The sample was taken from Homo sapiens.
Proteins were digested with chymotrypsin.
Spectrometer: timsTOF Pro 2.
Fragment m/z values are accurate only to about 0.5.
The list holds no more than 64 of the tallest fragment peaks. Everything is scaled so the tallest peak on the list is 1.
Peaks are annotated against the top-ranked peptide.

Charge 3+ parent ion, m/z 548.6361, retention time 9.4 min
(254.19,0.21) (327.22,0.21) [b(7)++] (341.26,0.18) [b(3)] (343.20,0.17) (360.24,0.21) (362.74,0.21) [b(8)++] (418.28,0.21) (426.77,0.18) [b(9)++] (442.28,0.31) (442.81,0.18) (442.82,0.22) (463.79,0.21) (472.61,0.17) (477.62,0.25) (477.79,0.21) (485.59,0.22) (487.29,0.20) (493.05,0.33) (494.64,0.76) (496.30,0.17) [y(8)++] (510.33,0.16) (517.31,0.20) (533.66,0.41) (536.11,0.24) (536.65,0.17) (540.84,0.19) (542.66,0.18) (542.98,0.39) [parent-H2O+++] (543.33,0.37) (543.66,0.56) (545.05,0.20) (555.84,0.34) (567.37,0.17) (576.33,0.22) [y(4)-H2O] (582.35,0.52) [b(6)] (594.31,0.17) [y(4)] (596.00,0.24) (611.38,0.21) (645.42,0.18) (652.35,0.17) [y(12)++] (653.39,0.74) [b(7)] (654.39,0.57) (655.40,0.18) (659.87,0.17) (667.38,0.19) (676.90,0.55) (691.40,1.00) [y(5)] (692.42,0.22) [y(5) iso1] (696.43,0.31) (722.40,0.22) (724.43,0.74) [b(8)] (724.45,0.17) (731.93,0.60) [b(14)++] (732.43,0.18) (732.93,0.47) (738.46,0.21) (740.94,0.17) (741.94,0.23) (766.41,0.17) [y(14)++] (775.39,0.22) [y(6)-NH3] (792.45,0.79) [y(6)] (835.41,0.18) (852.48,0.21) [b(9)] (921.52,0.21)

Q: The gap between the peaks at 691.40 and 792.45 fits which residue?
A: The spacing of 101.05 matches threonine (T), whose residue mass is 101.05.

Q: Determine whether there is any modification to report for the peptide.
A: No, none.

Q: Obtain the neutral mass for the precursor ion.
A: It comes to 1642.886 Da, via (m/z − 1.00728) × 3.

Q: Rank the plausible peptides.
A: LARPGSAAQTPRQKY
Posterior probability: 99%

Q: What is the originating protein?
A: Isoform LCRMP-1 of Dihydropyrimidinase-related protein 1 (CRMP1, Q14194-2), residues 18 to 32.

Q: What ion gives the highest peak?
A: mz=691.40; ion=y(5); description=the last 5 residues (PRQKY), charge 1+

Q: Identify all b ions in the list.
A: b3, b6, b7, b8, b9 and b14.

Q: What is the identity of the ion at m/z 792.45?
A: mz=792.45; ion=y(6); description=the last 6 residues (TPRQKY), charge 1+